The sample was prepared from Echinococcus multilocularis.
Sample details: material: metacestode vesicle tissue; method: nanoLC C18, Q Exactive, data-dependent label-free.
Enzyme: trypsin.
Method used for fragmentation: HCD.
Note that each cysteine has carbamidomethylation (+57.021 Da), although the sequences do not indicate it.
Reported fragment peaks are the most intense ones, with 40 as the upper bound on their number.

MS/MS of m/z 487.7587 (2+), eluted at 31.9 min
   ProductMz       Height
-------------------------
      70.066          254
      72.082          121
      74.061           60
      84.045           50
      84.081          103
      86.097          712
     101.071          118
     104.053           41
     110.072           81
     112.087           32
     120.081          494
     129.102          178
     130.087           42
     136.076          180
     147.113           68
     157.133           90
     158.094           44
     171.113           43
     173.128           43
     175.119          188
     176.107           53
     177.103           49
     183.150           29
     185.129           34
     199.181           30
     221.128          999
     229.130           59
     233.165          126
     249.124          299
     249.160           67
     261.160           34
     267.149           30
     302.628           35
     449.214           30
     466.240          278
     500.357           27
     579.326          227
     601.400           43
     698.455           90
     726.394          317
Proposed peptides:
- TFFIGYAR | almost certain
Modifications: none | Precursor error: +0.7 ppm | Intensity explained: 71% | Backbone bonds with an ion: 4 of 7 | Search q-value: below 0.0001 | From protein: Glucose-6-phosphate 1-dehydrogenase (EmuJ_000126400, A0A087VYS9) | Location: 54-61 | Order not shown by the fragments: T1-F2, G5-A7
Marked peaks:
74.061,a1+
86.097,L/I immonium
112.087,R-NH3 immonium
120.081,F immonium
136.076,Y immonium
158.094,y1-NH3+
171.113,int(IG)
175.119,y1+
221.128,a2+
229.130,y2-NH3+
233.165,int(FI-CO)
249.124,b2+
261.160,int(FI)
449.214,y4-NH3+
466.240,y4+
579.326,y5+
726.394,y6+